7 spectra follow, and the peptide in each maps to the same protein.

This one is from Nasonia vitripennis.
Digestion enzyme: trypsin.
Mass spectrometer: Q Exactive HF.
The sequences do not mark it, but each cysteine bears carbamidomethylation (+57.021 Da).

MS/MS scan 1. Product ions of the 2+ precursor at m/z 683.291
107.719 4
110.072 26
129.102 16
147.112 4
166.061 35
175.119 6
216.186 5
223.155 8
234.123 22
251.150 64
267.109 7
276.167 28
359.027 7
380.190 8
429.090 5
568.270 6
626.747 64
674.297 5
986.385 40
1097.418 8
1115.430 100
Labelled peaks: immonium H 110.072 | y_1 175.119 | a_2 223.155 | b_2 251.150 | internal-HE 267.109 | y_2 276.167 | b_3 380.190 | y_4 568.270 | y_9^2+ 626.747 | y_7 986.385 | y_8-H2O 1097.418 | y_8 1115.430
Peptide call: IHECEEYETR
ID confidence: almost certain, 99%

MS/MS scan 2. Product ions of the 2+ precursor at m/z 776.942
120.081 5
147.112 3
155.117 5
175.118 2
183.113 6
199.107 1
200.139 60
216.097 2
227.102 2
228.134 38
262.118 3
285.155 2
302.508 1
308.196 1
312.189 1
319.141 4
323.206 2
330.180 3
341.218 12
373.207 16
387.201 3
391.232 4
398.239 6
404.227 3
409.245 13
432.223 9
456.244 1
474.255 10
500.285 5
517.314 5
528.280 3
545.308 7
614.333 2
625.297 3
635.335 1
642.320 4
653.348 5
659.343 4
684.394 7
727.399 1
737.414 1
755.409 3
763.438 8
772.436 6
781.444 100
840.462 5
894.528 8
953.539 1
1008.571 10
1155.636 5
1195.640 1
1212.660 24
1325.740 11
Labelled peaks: immonium F 120.081 | y_1 147.112 | internal-TP 199.107 | a_2 200.139 | internal-PE 227.102 | b_2 228.134 | internal-FN 262.118 | internal-IPP 308.196 | internal-PLT 312.189 | internal-GFN 319.141 | b_3-H2O 323.206 | b_3 341.218 | y_3 373.207 | b_4 398.239 | internal-PPLT 409.245 | internal-LGFN 432.223 | y_4-H2O 456.244 | y_4 474.255 | a_5 517.314 | b_5-NH3 528.280 | b_5 545.308 | internal-PPLTPE 635.335 | b_6-NH3 642.320 | y_6 684.394 | b_7-NH3 755.409 | y_7-H2O 763.438 | b_7 772.436 | y_7 781.444 | y_8 894.528 | y_9 1008.571 | y_10 1155.636 | y_11-NH3 1195.640 | y_11 1212.660 | y_12 1325.740
Peptide call: NILGFNIPPLTPEK
ID confidence: almost certain, 99%

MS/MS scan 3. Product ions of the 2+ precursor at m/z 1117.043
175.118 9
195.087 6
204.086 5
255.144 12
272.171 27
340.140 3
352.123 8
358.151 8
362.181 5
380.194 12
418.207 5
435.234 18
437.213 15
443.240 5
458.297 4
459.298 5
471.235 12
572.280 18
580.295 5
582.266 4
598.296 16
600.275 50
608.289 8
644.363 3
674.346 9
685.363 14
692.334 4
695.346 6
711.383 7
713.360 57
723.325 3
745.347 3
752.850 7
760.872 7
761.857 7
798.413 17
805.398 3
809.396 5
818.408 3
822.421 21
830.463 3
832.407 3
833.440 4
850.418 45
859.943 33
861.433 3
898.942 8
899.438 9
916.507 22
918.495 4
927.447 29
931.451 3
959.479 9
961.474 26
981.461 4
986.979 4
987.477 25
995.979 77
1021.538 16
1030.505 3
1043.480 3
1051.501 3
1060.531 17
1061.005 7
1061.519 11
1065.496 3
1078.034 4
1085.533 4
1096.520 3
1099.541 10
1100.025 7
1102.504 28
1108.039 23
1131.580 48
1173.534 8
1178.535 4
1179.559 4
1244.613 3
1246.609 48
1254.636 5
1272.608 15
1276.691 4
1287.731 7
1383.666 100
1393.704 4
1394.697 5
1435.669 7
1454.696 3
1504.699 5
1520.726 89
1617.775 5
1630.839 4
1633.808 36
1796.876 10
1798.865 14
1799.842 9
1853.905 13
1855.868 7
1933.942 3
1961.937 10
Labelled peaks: y_1 175.118 | internal-HG 195.087 | y_2-NH3 255.144 | y_2 272.171 | internal-HGY 358.151 | b_3-H2O 362.181 | b_3 380.194 | y_3-NH3 418.207 | y_3 435.234 | b_4 437.213 | internal-HGYL 471.235 | a_5 572.280 | b_5-H2O 582.266 | y_4 598.296 | b_5 600.275 | a_6 685.363 | y_11^2+ 692.334 | b_6-H2O 695.346 | y_5 711.383 | b_6 713.360 | b_13-H2O^2+ 752.850 | y_12^2+ 760.872 | b_13^2+ 761.857 | y_6 798.413 | b_14-H2O^2+ 809.396 | a_7 822.421 | b_7-H2O 832.407 | b_7 850.418 | y_14^2+ 898.942 | y_14^2+ isotope 899.438 | y_15^2+ 927.447 | a_8 959.479 | y_7 961.474 | b_16^2+ 981.461 | y_16-H2O^2+ 986.979 | b_8 987.477 | y_16^2+ 995.979 | y_17-H2O^2+ 1051.501 | b_9 1102.504 | p-H2O^2+ 1108.039 | y_9 1131.580 | b_10 1173.534 | a_11 1244.613 | y_10 1246.609 | b_11 1272.608 | y_11 1383.666 | b_12 1435.669 | b_13-H2O 1504.699 | y_12 1520.726 | b_14-H2O 1617.775 | y_13 1633.808 | y_14 1796.876 | b_15 1798.865 | y_15 1853.905
Peptide call: LEHGYLHHDAVYSIYYPR
ID confidence: almost certain, 99%

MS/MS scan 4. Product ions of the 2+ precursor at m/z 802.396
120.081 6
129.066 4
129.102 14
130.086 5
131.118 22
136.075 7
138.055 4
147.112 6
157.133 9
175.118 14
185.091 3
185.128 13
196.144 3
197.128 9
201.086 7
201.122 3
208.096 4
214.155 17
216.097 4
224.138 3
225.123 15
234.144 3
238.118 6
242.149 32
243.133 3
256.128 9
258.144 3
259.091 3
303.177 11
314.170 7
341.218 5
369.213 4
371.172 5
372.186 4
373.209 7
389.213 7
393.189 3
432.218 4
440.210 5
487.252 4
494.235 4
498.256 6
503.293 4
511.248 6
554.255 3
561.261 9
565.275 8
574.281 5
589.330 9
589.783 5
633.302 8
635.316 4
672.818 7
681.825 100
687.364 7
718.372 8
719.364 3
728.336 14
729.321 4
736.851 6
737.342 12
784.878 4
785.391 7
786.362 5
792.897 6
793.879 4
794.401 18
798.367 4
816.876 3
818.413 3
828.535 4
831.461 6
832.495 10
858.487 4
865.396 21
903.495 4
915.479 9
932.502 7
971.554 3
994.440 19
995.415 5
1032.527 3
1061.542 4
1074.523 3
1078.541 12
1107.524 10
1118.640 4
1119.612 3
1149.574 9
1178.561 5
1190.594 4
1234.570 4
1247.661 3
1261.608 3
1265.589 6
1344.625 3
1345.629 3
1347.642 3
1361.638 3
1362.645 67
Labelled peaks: immonium Y 136.075 | internal-AL-CO 157.133 | y_1 175.118 | internal-PS 185.091 | internal-AL 185.128 | a_2 214.155 | b_2-H2O 224.138 | b_2-NH3 225.123 | internal-PSA-H2O 238.118 | b_2 242.149 | internal-LE 243.133 | internal-PSA 256.128 | internal-ALE 314.170 | internal-PSAL 369.213 | y_3 393.189 | y_4 494.235 | internal-PSALE 498.256 | y_5 565.275 | y_10^2+ 589.783 | y_11^2+ 633.302 | internal-PSALEH 635.316 | y_12-H2O^2+ 672.818 | y_12^2+ 681.825 | y_6 728.336 | y_13-H2O^2+ 736.851 | y_13-NH3^2+ 737.342 | p-NH3^2+ 793.879 | y_7 865.396 | y_8 994.440 | y_9 1107.524 | y_10 1178.561 | y_11 1265.589 | y_12-H2O 1344.625 | y_12-NH3 1345.629 | y_12 1362.645
Peptide call: LQPSALEHYATSMR
ID confidence: almost certain, 99%

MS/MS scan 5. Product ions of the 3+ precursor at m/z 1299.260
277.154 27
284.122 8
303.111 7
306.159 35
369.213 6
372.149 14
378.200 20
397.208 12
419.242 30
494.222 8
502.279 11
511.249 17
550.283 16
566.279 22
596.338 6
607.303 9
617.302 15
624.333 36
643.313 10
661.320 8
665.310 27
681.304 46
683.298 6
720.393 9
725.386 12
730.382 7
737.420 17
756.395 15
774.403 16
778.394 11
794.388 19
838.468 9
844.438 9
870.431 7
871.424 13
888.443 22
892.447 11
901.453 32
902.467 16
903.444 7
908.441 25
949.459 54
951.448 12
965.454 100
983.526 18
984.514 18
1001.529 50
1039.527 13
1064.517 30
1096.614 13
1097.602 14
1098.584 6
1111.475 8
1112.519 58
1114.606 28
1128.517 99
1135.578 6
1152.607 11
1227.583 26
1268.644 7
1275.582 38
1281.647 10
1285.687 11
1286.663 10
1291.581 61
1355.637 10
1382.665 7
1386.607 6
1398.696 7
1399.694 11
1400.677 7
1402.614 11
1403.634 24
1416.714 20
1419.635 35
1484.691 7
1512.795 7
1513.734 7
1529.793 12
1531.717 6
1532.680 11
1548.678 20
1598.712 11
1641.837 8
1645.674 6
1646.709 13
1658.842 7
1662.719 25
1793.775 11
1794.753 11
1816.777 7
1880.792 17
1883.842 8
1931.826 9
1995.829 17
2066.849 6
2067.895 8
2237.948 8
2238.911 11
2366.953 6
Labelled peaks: b_2 277.154 | internal-PEG 284.122 | internal-GNM 303.111 | y_2 306.159 | internal-NEQ 372.149 | b_3 378.200 | internal-PEGL 397.208 | y_3 419.242 | y_4-CH4SO 502.279 | internal-PEGLN 511.249 | y_4 566.279 | y_5-CH4SO 617.302 | internal-PEGLNI 624.333 | b_6-H2O 643.313 | b_6 661.320 | y_5 681.304 | b_7-H2O 756.395 | b_7 774.403 | y_6 794.388 | y_7-CH4SO 844.438 | b_8-H2O 870.431 | b_8-NH3 871.424 | b_8 888.443 | y_8-CH4SO 901.453 | y_7 908.441 | y_8 965.454 | b_9-H2O 983.526 | b_9 1001.529 | y_9-CH4SO 1064.517 | b_10 1114.606 | y_9 1128.517 | y_10-CH4SO 1227.583 | b_12-NH3 1268.644 | b_12 1285.687 | y_10 1291.581 | y_11-CH4SO 1355.637 | b_13-H2O 1398.696 | b_13-NH3 1399.694 | y_11-NH3 1402.614 | b_13 1416.714 | y_11 1419.635 | b_14 1529.793 | y_12 1548.678 | b_15 1658.842 | y_13 1662.719 | y_14 1793.775 | y_15 1880.792 | y_16-CH4SO 1931.826 | y_16 1995.829 | y_17 2066.849 | y_20 2366.953
Peptide call: IYTPEGLNILGNMIEGNADSMNEQYYGNIDM[+15.9949]LMR
ID confidence: almost certain, 98%

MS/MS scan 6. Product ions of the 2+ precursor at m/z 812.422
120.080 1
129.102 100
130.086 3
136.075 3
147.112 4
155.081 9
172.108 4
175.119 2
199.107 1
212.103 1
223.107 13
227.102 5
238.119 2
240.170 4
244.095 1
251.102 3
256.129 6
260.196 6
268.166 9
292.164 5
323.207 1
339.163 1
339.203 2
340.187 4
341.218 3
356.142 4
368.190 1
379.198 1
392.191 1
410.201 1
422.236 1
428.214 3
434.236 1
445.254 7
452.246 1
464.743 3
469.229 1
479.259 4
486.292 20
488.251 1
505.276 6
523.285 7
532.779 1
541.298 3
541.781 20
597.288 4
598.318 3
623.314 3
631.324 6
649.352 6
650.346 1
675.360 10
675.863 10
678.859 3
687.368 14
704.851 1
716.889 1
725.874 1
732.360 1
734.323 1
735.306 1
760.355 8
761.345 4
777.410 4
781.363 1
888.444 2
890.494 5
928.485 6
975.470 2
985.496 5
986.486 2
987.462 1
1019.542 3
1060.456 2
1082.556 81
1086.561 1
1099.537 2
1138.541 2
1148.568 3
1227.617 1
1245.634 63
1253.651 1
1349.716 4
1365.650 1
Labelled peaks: y_1-H2O 129.102 | y_1-NH3 130.086 | immonium Y 136.075 | y_1 147.112 | a_2 223.107 | b_2 251.102 | y_2 260.196 | internal-PEL 340.187 | internal-PEE 356.142 | b_3 379.198 | internal-PEEI 469.229 | y_4 486.292 | internal-PEEIQ 597.288 | y_10^2+ 623.314 | y_5 649.352 | y_11-NH3^2+ 678.859 | y_11^2+ 687.368 | b_6 734.323 | y_6 777.410 | y_7 890.494 | b_8 975.470 | y_8 1019.542 | b_9 1138.541 | y_9 1148.568 | y_10-H2O 1227.617 | y_10 1245.634
Peptide call: SYKPEEIQYPELK
ID confidence: highly likely, 90%

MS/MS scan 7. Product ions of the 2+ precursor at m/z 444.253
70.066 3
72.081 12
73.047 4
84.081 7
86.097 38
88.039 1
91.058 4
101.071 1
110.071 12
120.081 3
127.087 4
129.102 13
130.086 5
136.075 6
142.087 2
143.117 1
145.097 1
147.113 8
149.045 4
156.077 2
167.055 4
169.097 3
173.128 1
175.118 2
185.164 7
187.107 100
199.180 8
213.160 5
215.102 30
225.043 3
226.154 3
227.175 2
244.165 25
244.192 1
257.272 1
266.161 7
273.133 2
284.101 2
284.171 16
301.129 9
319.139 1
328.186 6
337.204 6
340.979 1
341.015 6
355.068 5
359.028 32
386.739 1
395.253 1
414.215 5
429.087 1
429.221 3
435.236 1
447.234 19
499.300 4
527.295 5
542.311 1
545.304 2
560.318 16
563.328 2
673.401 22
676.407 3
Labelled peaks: immonium V 72.081 | immonium K-NH3 84.081 | immonium L/I 86.097 | a_1 88.039 | immonium H 110.071 | y_1-H2O 129.102 | y_1-NH3 130.086 | immonium Y 136.075 | y_1 147.113 | internal-VL-CO 185.164 | a_2 187.107 | internal-LI-CO 199.180 | internal-VL 213.160 | b_2 215.102 | internal-LI 227.175 | y_2-H2O 266.161 | internal-YH-CO 273.133 | y_2 284.171 | internal-YH 301.129 | b_3 328.186 | y_5^2+ 337.204 | y_6^2+ 386.739 | internal-IYH 414.215 | y_3-H2O 429.221 | y_3 447.234 | internal-LIYH 527.295 | y_4-H2O 542.311 | y_4 560.318 | y_5 673.401
Peptide call: DVLIYHK
ID confidence: almost certain, 99%

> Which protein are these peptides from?
Uncharacterized protein (100118565, A0A7M6UW47).

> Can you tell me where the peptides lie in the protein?
LEHGYLHHDAVYSIYYPR (85-102), IHECEEYETR (324-333), IYTPEGLNILGNMIEGNADSMNEQYYGNIDMLMR (353-386), NILGFNIPPLTPEK (387-400), LQPSALEHYATSMR (401-414), SYKPEEIQYPELK (438-450), DVLIYHK (668-674).

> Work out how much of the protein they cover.
The covered part amounts to 110 of 683 residues (16%).